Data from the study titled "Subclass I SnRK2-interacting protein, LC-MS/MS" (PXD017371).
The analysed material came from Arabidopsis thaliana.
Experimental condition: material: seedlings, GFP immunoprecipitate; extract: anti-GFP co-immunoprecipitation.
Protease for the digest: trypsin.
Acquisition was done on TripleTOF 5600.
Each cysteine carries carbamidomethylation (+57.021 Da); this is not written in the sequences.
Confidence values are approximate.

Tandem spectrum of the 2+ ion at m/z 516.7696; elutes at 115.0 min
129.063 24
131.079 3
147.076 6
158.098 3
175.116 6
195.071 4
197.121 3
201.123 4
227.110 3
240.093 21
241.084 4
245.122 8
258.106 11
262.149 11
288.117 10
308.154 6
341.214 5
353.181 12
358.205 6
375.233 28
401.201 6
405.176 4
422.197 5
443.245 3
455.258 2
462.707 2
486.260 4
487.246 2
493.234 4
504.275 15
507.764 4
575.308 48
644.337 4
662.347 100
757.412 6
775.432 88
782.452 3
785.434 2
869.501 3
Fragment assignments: y1 (175.116) | y2 (262.149) | y3 (375.233) | y4 (504.275) | y5 (575.308) | y6 (662.347) | y7 (775.432) | b2 (258.106) | y2-NH3 (245.122) | y3-NH3 (358.205) | y4-H2O (486.260) | y4-NH3 (487.246) | y6-H2O (644.337) | y7-H2O (757.412) | y8-H2O^2 (443.245) | b2-H2O (240.093) | b2-NH3 (241.084) | b3-H2O (353.181) | parent-H2O^2 (507.764) | int LS (201.123) | int SAE (288.117) | int LSAE (401.201)
Proposed peptide: EQLSAELSR
Chance of being right: 0.99
Also possible: none
Mods: none; Calculated monoisotopic mass: 1031.5247 Da; Precursor error: -0.1 ppm; Share of listed intensity explained: 83%; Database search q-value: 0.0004; Neutral mass: 1031.525 Da; Residues the ladder does not order: E1-Q2